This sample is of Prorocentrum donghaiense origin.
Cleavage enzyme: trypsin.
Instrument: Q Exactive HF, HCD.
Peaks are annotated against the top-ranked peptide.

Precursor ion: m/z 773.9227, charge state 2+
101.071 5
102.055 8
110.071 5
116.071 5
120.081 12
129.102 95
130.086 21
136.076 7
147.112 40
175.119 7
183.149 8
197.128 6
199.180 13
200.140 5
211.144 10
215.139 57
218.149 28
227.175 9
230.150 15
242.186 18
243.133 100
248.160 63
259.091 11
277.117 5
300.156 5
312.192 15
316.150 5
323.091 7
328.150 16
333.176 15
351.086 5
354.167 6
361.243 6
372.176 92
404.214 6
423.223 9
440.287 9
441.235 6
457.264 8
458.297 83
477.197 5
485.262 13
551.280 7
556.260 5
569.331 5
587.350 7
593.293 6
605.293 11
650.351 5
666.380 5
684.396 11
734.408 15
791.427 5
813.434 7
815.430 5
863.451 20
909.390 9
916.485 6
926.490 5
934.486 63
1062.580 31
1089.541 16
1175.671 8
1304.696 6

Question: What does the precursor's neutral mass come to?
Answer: It comes to 1545.831 Da, via (m/z − 1.00728) × 2.

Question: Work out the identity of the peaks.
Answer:
m/z 102.055: Imm-E
m/z 120.081: Imm-F
m/z 129.102: y1-18
m/z 130.086: y1-17
m/z 147.112: y1
m/z 183.149: int PL-28
m/z 200.140: int KA
m/z 211.144: int PL
m/z 215.139: a2
m/z 230.150: y2-18
m/z 242.186: int LK
m/z 243.133: b2
m/z 248.160: y2
m/z 259.091: int EE
m/z 277.117: int EF
m/z 312.192: int PLT
m/z 354.167: b3-18
m/z 361.243: y3
m/z 372.176: b3
m/z 423.223: y7-18^2
m/z 440.287: y4-18
m/z 441.235: int EPLT
m/z 457.264: a4
m/z 458.297: y4
m/z 477.197: int AEFE
m/z 485.262: b4
m/z 569.331: y5-18
m/z 650.351: b11^2
m/z 666.380: b6-18
m/z 684.396: b6
m/z 734.408: y6
m/z 813.434: b7
m/z 863.451: y7
m/z 916.485: y8-18
m/z 934.486: y8
m/z 1062.580: y9
m/z 1089.541: b9
m/z 1175.671: y10
m/z 1304.696: y11

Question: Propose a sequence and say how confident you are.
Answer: LEELKAEFEPLTK (0.99)

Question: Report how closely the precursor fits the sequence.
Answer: Since the calculated m/z is 773.9218, the error works out to +1.2 ppm.

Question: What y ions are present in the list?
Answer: y1, y2, y3, y4, y6, y7, y8, y9, y10 and y11.

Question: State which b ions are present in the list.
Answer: b2, b3, b4, b6, b7, b9 and b11.